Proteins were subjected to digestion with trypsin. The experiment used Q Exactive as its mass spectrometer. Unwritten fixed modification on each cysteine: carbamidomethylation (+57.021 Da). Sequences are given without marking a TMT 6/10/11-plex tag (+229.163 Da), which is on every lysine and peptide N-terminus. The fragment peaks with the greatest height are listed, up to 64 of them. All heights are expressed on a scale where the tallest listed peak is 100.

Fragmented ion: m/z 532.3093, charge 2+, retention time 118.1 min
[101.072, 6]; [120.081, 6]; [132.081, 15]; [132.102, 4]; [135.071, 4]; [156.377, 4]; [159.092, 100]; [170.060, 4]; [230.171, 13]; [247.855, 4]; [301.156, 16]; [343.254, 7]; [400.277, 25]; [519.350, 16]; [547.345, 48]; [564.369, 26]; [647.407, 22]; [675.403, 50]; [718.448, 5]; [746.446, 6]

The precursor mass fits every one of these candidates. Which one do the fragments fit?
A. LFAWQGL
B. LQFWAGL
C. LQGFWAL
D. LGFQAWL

Best fit: D
Matches (b and y ions) = 2 for A, 2 for B, 3 for C and 6 for D.

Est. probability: 0.99
Peak labels: 132.102: y1, 343.254: b1, 400.277: b2, 547.345: b3, 675.403: b4, 746.446: b5, 519.350: a3, 647.407: a4, 718.448: a5, 101.072: Imm-Q, 120.081: Imm-F, 159.092: Imm-W, 230.171: tag ion